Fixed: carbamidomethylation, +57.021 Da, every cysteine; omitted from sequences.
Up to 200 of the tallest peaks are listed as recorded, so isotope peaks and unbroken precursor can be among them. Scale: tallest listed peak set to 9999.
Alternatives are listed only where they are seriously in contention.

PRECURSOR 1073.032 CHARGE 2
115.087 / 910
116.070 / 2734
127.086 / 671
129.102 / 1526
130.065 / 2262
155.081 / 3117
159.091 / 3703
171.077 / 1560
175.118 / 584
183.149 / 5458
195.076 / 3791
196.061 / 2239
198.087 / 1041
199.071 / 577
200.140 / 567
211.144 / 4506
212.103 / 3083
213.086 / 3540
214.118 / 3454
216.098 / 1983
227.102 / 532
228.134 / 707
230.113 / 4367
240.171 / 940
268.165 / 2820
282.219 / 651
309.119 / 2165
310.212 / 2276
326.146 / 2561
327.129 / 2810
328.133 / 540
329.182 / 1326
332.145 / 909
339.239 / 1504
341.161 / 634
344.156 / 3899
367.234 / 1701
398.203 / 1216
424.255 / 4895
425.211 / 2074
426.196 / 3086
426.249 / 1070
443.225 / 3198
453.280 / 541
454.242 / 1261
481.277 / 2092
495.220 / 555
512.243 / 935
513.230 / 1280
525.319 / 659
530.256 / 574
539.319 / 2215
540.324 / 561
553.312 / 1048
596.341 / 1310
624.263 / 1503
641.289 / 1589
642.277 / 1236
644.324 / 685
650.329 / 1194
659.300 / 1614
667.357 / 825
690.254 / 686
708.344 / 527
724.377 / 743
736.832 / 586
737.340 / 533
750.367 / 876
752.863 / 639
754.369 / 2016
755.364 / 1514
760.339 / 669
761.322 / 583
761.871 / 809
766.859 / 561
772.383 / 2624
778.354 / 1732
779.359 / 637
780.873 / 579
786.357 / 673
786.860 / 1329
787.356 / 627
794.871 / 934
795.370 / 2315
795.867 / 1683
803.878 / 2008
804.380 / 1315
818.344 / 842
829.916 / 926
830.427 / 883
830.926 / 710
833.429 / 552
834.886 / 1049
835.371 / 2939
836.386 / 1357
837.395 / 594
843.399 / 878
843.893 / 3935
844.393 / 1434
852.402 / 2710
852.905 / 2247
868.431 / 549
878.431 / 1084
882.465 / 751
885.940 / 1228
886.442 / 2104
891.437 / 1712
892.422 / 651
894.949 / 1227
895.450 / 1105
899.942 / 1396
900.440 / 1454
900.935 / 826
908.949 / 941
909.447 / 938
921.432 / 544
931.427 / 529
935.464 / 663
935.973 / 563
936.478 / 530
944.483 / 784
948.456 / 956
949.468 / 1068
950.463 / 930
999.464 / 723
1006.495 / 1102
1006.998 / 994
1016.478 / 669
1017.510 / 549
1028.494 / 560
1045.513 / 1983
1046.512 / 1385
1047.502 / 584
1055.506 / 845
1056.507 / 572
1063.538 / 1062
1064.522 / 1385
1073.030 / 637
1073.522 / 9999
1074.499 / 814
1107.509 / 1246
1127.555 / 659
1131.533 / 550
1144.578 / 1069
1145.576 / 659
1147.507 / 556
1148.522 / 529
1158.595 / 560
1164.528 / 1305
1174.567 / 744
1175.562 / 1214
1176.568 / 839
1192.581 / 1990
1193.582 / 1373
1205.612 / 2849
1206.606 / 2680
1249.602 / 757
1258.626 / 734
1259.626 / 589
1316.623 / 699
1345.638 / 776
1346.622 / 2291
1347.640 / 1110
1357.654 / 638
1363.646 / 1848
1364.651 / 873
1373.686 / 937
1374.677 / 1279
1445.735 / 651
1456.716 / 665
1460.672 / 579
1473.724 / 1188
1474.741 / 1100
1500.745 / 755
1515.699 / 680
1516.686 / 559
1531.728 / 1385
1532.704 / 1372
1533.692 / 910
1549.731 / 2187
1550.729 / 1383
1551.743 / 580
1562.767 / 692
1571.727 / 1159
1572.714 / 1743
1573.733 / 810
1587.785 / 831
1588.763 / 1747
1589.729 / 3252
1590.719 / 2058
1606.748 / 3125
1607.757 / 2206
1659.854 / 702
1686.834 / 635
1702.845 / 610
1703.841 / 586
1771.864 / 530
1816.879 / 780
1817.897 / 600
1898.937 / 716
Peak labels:
* 116.070 = y1
* 127.086 = int(GP-CO)
* 155.081 = int(GP)
* 159.091 = imm(W)
* 183.149 = int(PL-CO)
* 198.087 = b2-H2O
* 199.071 = b2-NH3
* 200.140 = int(QV-CO)
* 211.144 = int(PL)
* 212.103 = y2-H2O
* 213.086 = y2-NH3
* 214.118 = int(VN)
* 216.098 = b2
* 228.134 = int(QV)
* 230.113 = y2
* 268.165 = int(GPL)
* 310.212 = int(PLV)
* 326.146 = b3-H2O
* 327.129 = b3-NH3
* 328.133 = b3-NH3 M+1
* 329.182 = y3
* 341.161 = int(WGP)
* 344.156 = b3
* 367.234 = int(GPLV)
* 424.255 = y4-H2O
* 425.211 = b4-H2O
* 426.196 = b4-NH3
* 443.225 = b4
* 454.242 = int(WGPL)
* 512.243 = b5-H2O
* 513.230 = b5-NH3
* 530.256 = b5
* 539.319 = y5
* 540.324 = y5 M+1
* 596.341 = y6
* 641.289 = b6-H2O
* 642.277 = b6-NH3
* 659.300 = b6
* 754.369 = b7-H2O
* 766.859 = b13-NH3 2+
* 772.383 = b7
* 794.871 = b14-H2O 2+
* 795.370 = b14-NH3 2+
* 795.867 = b14-NH3 2+ M+1
* 803.878 = b14 2+
* 804.380 = b14 2+ M+1
* 843.399 = b15-H2O 2+
* 843.893 = b15-NH3 2+
* 844.393 = b15-NH3 2+ M+1
* 852.402 = b15 2+
* 852.905 = b15 2+ M+1
* 882.465 = b8-H2O
* 899.942 = b16-H2O 2+
* 900.440 = b16-H2O 2+ M+1
* 900.935 = b16-H2O 2+ M+2
* 908.949 = b16 2+
* 909.447 = b16 2+ M+1
* 949.468 = b17-H2O 2+
* 1006.495 = b18-H2O 2+
* 1006.998 = b18-H2O 2+ M+1
* 1063.538 = b9
* 1064.522 = parent-NH3 2+
* 1073.030 = parent 2+
* 1174.567 = b10-H2O
* 1175.562 = b10-NH3
* 1176.568 = b10-NH3 M+1
* 1192.581 = b10
* 1193.582 = b10 M+1
* 1249.602 = b11
* 1345.638 = b12-H2O
* 1346.622 = b12-NH3
* 1363.646 = b12
* 1364.651 = b12 M+1
* 1373.686 = y12
* 1374.677 = y12 M+1
* 1531.728 = b13-H2O
* 1532.704 = b13-NH3
* 1549.731 = b13
* 1550.729 = b13 M+1
* 1551.743 = b13 M+2
* 1589.729 = b14-NH3
* 1590.719 = b14-NH3 M+1
* 1606.748 = b14
* 1607.757 = b14 M+1
* 1702.845 = y15
* 1703.841 = y15 M+1
* 1816.879 = b16
* 1817.897 = b16 M+1
* 1898.937 = b17-NH3
Proposed peptides:
1. QSQVSELKYEGNWGPLVNP (0.99)
Modified residues: none | Monoisotopic mass: 2144.0538 Da | Matched intensity: 57% | Bond coverage: 16 of 18 | Protein: Glycinin G4 (GY4, P02858) | Organism: Glycine max | Peptide ends: one end was not made by the enzyme | Residues the ladder does not order: Q1-S2, K8-Y9

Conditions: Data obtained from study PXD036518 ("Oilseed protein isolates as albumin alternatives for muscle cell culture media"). Experimental condition: organism: Glycine max; material: soybean protein isolate; extract: alkaline extraction, acid precipitation, soluble at pH 7.2, ultrafiltration 3 kDa. Proteins were cut into peptides with trypsin. Fragment spectra were generated by HCD and measured on Orbitrap Exploris 480.